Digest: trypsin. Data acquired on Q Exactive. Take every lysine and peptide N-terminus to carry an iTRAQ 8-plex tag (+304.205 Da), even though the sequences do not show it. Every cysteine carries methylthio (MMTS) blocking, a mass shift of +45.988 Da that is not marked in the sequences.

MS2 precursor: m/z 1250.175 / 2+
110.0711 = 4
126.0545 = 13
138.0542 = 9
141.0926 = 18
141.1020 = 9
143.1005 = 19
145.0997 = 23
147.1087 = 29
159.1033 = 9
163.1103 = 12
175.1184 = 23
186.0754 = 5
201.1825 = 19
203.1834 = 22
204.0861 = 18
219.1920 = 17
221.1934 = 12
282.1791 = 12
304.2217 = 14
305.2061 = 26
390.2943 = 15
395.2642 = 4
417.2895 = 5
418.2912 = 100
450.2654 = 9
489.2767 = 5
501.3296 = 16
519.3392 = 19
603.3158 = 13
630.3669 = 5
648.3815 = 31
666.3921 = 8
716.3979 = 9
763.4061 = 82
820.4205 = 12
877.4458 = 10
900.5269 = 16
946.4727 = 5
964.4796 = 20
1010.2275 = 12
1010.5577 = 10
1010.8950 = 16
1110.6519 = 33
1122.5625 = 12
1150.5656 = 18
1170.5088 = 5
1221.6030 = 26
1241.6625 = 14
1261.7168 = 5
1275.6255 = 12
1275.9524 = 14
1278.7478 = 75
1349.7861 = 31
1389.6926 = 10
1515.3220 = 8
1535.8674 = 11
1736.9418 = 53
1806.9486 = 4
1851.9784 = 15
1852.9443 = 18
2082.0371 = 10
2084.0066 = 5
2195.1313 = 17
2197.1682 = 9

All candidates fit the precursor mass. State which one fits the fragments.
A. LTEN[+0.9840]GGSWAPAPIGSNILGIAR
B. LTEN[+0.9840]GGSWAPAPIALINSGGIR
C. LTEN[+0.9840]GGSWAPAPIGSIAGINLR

Option B, LTEN[+0.9840]GGSWAPAPIALINSGGIR. Count of matched b and y ions: 19 for A, 22 for B and 19 for C.

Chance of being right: 99%
Assignments: y_1+ = 175.1184 | int. API = 282.1791 | a_1+ = 390.2943 | int. PIAL = 395.2642 | b_1+ = 418.2912 | int. PAPIA = 450.2654 | y_5+ = 489.2767 | b_2-H2O+ = 501.3296 | b_2+ = 519.3392 | y_6+ = 603.3158 | b_3-H2O+ = 630.3669 | b_3+ = 648.3815 | y_14-H2O++ = 666.3921 | y_7+ = 716.3979 | b_4+ = 763.4061 | b_5+ = 820.4205 | b_6+ = 877.4458 | y_9+ = 900.5269 | b_7-H2O+ = 946.4727 | b_7+ = 964.4796 | y_11+ = 1110.6519 | a_8+ = 1122.5625 | b_8+ = 1150.5656 | b_9+ = 1221.6030 | prec-NH3++ = 1241.6625 | y_13-NH3+ = 1261.7168 | y_13+ = 1278.7478 | y_14+ = 1349.7861 | b_11+ = 1389.6926 | y_15+ = 1535.8674 | y_18+ = 1736.9418 | y_19+ = 1851.9784 | y_21+ = 2082.0371 | b_20-NH3+ = 2195.1313